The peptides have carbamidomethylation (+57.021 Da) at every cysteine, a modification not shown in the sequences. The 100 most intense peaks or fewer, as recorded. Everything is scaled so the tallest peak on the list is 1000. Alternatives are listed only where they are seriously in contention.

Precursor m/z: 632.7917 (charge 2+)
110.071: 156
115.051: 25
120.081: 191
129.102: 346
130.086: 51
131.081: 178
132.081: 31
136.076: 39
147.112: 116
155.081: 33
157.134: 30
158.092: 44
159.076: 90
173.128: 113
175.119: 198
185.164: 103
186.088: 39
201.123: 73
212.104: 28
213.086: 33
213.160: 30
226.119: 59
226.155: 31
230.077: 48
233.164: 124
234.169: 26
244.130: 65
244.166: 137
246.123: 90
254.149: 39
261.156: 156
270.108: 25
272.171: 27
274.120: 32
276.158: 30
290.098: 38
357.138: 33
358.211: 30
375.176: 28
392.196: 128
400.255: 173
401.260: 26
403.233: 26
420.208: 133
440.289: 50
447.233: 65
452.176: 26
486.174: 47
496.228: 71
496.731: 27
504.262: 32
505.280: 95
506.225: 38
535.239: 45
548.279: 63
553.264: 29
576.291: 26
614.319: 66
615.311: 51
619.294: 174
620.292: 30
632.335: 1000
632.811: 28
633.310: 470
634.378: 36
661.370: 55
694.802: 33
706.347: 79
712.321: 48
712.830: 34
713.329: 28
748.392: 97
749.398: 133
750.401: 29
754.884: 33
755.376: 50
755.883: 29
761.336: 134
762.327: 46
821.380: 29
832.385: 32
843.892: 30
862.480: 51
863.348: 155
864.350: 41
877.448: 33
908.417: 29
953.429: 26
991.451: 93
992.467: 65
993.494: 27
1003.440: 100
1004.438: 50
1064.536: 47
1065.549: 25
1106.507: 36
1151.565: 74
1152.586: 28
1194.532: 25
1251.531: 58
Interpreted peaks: 129.102 (y1-H2O) | 130.086 (y1-NH3) | 131.081 (a2) | 147.112 (y1) | 159.076 (b2) | 244.130 (y2-NH3) | 261.156 (y2) | 375.176 (y3-NH3) | 392.196 (y3) | 505.280 (y4) | 661.370 (y6) | 748.392 (y7) | 877.448 (y8) | 992.467 (y9) | 1106.507 (y10)
Call: SANDESGVIMNK
Confidence in the match: 99%
Could also be: n/a
Mods: none
Monoisotopic mass: 1263.5765 Da
Precursor error: -6.1 ppm
Probably mixed in: VLGQLHGGPSSCSATGTNR (3+, m/z 633.64): 175.119 (y1) | 213.160 (b2) | 447.233 (y4) | 548.279 (y5) | 706.347 (y7) | 1251.531 (y13)

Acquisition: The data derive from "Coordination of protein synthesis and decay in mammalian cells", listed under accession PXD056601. Origin (species): Mus musculus. Proteins were subjected to digestion with trypsin. Run on Orbitrap Exploris 480, fragmented with HCD.